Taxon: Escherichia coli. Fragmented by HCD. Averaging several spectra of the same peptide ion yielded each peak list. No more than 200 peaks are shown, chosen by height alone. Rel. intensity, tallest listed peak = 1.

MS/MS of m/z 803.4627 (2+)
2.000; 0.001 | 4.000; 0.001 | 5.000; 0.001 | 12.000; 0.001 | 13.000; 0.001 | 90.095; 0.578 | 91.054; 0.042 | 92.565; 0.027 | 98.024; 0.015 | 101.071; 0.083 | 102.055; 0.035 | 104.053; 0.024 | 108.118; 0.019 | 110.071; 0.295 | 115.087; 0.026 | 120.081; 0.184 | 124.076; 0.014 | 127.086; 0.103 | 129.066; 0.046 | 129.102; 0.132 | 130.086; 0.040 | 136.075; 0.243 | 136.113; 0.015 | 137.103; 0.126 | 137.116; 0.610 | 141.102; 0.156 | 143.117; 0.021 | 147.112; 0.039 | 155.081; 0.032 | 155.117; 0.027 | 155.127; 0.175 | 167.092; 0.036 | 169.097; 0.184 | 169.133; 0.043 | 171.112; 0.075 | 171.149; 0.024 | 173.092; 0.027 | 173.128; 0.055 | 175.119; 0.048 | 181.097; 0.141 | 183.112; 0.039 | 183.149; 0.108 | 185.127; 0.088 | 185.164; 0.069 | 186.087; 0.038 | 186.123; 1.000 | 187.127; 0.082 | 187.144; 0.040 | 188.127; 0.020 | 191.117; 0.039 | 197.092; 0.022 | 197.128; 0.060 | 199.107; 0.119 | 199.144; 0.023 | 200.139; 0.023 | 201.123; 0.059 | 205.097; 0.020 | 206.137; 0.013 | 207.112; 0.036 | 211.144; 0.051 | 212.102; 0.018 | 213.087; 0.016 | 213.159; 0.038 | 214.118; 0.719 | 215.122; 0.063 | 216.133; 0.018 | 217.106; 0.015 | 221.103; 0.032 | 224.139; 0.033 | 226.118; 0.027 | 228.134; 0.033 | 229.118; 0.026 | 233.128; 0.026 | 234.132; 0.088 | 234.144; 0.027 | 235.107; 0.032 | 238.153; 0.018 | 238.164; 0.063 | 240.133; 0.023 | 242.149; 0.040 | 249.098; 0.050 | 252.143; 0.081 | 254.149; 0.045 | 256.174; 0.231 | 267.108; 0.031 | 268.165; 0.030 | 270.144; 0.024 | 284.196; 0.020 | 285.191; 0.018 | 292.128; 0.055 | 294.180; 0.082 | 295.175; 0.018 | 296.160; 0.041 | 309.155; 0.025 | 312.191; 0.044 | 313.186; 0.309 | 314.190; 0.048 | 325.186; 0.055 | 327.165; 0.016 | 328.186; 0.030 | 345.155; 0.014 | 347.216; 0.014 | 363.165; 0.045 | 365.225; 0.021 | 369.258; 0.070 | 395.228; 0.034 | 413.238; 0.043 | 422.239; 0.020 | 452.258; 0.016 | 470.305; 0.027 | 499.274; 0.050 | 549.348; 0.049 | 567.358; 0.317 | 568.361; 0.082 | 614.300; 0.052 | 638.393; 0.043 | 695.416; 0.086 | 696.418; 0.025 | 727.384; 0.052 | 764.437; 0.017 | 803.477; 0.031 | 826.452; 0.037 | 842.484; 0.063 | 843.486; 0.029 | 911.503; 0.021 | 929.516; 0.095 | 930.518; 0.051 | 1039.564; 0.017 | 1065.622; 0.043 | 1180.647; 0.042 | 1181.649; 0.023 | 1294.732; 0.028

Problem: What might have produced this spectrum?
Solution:
#1 NVVLDK(+8)SFGAPTITK(+8) (prob. 99%)

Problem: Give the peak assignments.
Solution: y1 155.13 | y2 256.17 | y3 369.26 | y4 470.31 | y5 567.36 | y6 638.39 | y7 695.42 | y8 842.48 | y9 929.52 | y10 1065.62 | y11 1180.65 | b2 214.12 | b3 313.19 | b7 764.44 | b8 911.50 | b10 1039.56 | y1-H2O 137.12 | y2-H2O 238.16 | y5-H2O 549.35 | b2-NH3 197.09 | b3-H2O 295.18 | b3-NH3 296.16 | a2 186.12 | a3 285.19 | int. GAP 226.12 | int. APT 270.14 | int. SFG 292.13 | int. PTI-H2O 294.18 | int. PTI 312.19 | int. GAPT 327.17 | int. VLD 328.19 | int. SFGA 363.17 | int. LDK(+8) 365.23 | int. PTIT 413.24 | int. LDK(+8)S 452.26 | Imm-F 120.08 | a2 iso1 187.13 | a2 iso2 188.13 | b2 iso1 215.12 | b3 iso1 314.19 | y5 iso1 568.36 | y7 iso1 696.42 | y8 iso1 843.49 | y9 iso1 930.52 | y11 iso1 1181.65